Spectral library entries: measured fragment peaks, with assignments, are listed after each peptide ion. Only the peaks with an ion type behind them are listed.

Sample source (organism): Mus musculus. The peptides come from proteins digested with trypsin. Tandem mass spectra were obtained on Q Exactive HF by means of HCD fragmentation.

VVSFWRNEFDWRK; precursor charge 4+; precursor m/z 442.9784
- 102.0552[5] Imm-E
- 120.0809[100] Imm-F
- 129.1023[7] y1-H2O
- 130.0862[5] y1-NH3
- 147.1125[10] y1
- 159.0915[15] Imm-W
- 171.1492[51] a2
- 199.1437[11] b2
- 245.1503[8] y3²⁺
- 489.2925[57] y3
- 575.7902[6] y8²⁺
- 586.2739[5] int WRNE
- 604.3203[13] y4
- 659.8206[7] y9-H2O²⁺
- 660.3235[8] y9-H2O²⁺ M+1
- 668.8297[46] y9²⁺
- 733.8516[5] b11²⁺
- 742.3629[14] y10²⁺
- 742.8641[17] y10²⁺ M+1
- 751.3826[6] y5
- 785.8778[22] y11²⁺
Assignment confidence: 99%

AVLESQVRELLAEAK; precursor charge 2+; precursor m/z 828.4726
- 101.0713[29] Imm-Q
- 102.0553[16] Imm-E
- 129.1024[84] y1-H2O
- 130.0864[40] y1-NH3
- 143.1181[23] a2
- 147.1127[100] y1
- 171.1125[40] b2
- 200.1400[20] y2-H2O
- 201.1232[26] y2-NH3
- 218.1498[93] y2
- 284.1956[14] b3
- 329.1813[22] y3-H2O
- 347.1923[15] y3
- 418.2295[21] y4
- 619.8557[15] b11²⁺
- 743.4113[28] y13²⁺
- 819.4515[16] parent-H2O²⁺
- 1012.5268[23] b9
- 1125.6193[29] b10
- 1238.7063[25] b11
- 1309.7423[20] b12
- 1438.7946[48] b13
- 1509.8146[16] b14
Assignment confidence: 99%

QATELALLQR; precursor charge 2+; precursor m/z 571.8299
- 101.0711[31] a1
- 102.0553[47] Imm-E
- 172.1075[33] a2
- 175.1191[25] y1
- 182.0925[32] b2-H2O
- 183.0770[15] b2-NH3
- 200.1028[29] b2
- 284.1246[19] b3-NH3
- 413.1690[23] b4-NH3
- 416.2625[29] y3
- 529.3455[50] y4
- 562.8246[82] parent-H2O²⁺
- 600.3818[100] y5
- 713.4674[60] y6
- 842.5143[30] y7
- 943.5562[93] y8
- 1014.5848[22] y9
Assignment confidence: 99%